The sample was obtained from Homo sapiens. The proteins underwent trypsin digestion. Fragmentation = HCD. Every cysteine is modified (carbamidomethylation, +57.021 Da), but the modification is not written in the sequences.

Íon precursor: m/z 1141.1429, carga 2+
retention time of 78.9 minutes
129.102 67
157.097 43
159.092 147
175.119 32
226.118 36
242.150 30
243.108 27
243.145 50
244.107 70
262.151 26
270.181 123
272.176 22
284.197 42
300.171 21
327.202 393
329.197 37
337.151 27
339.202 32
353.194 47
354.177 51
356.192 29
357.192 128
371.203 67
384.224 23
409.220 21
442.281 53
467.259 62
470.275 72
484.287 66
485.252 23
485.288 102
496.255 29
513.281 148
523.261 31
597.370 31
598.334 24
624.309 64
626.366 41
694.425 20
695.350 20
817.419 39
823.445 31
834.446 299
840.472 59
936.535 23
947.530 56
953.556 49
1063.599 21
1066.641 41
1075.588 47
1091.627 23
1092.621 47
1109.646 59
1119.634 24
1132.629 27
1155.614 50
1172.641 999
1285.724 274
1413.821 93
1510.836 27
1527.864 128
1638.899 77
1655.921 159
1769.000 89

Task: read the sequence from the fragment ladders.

Neutral mass 2280.271 Da (precursor m/z 1141.1429, 2+).

y ladder, read from the C-terminal end, beginning with water plus a proton (19.018):
y1 175.119: +156.101 = R
y2 262.151: +87.032 = S
y3 409.220: +147.069 = F
y4 523.261: +114.041 = N
y5 624.309: +101.048 = T
y7 834.446: +210.137 = perhaps L/I + P (order unknown)
y8 947.530: +113.084 = L/I
y9 1075.588: +128.058 = Q
y10 1172.641: +97.053 = P
y11 1285.724: +113.083 = L/I
y12 1413.821: +128.097 = K
y13 1527.864: +114.043 = N
y14 1655.921: +128.057 = Q
y15 1769.000: +113.079 = L/I
From the last y ion to the whole peptide (MH+): 512.28 = a gap (residues unknown)

Series: b; read from: N-terminus; start: a proton (1.007):
b(n) 157.097: +156.090 = perhaps R, or G + V (order unknown)
b(n) 270.181: +113.084 = L/I
b(n) 327.202: +57.021 = G
b(n) 513.281: +186.079 = W
b(n) 626.366: +113.085 = L/I
b(n) 1109.646: +483.280 = a gap (residues unknown)

What the steps support is <156.090>LGWLQNKLPQL<210.137>TNFSR; they leave the rest open. Leu and Ile weigh the same, so both are written L.

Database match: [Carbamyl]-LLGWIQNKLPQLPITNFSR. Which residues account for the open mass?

[Carbamyl]-L weighs 156.090, for the gap of 156.090.
PI weighs 210.137, for the gap of 210.137.
The peptide's calculated mass is 2280.274 Da.

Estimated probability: 0.99
What each peak is: 175.119 [y1], 262.151 [y2], 409.220 [y3], 523.261 [y4], 624.309 [y5], 834.446 [y7], 947.530 [y8], 1075.588 [y9], 1172.641 [y10], 1285.724 [y11], 1413.821 [y12], 1527.864 [y13], 1655.921 [y14], 1769.000 [y15], 157.097 [b1], 270.181 [b2], 327.202 [b3], 513.281 [b4], 626.366 [b5], 1109.646 [b9], 817.419 [y7-NH3], 1155.614 [y10-NH3], 1510.836 [y13-NH3], 1638.899 [y14-NH3], 1091.627 [b9-H2O], 1092.621 [b9-NH3], 129.102 [a1], 485.288 [a4], 1132.629 [prec-NH3++], 226.118 [internal-PQ], 242.150 [internal-IQ], 243.108 [internal-QN], 243.145 [internal-NK], 244.107 [internal-GW], 272.176 [internal-WI-CO], 300.171 [internal-WI], 339.202 [internal-LPQ], 356.192 [internal-IQN], 357.192 [internal-LGW], 371.203 [internal-QNK], 470.275 [internal-LGWI], 484.287 [internal-IQNK], 485.252 [internal-GWIQ], 159.092 [immonium W]